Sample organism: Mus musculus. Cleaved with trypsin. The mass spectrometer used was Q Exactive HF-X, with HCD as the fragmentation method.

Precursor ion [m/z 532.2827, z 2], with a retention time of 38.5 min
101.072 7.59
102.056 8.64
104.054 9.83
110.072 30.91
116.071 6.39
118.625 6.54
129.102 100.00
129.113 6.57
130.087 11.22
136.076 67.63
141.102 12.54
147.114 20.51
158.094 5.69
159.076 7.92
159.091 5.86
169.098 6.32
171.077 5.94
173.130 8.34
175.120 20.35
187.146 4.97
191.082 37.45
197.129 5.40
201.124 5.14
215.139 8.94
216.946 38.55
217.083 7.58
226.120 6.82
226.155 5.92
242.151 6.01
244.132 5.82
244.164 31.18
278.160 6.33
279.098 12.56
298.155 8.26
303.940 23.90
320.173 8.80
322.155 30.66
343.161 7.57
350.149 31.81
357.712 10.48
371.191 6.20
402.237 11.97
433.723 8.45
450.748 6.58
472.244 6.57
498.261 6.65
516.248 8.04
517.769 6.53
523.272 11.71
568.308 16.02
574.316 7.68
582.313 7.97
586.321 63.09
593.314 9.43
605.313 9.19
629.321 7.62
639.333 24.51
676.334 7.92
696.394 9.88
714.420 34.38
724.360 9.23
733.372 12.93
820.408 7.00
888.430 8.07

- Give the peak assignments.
  147.114: y1+ +K
244.164: y2+ +P
402.237: y4+ +GT
586.321: y6+ +PS
714.420: y7+ +K
357.712: y7++
450.748: y8++ +W
350.149: b2+ +YW
820.408: b7+
129.102: y1-H2O+
130.087: y1-NH3+
226.155: y2-H2O+
472.244: y5-NH3+
568.308: y6-H2O+
696.394: y7-H2O+
322.155: a2+
523.272: precursor-H2O++
343.161: internal PSGT
136.076: imm. Y
159.091: imm. W

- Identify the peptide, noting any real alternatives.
  YWKPSGTPK (0.99)

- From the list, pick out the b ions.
  b2 and b7.

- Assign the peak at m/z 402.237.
  That's y4+ at m/z 402.237, in other words the last 4 residues (GTPK), charge 1+.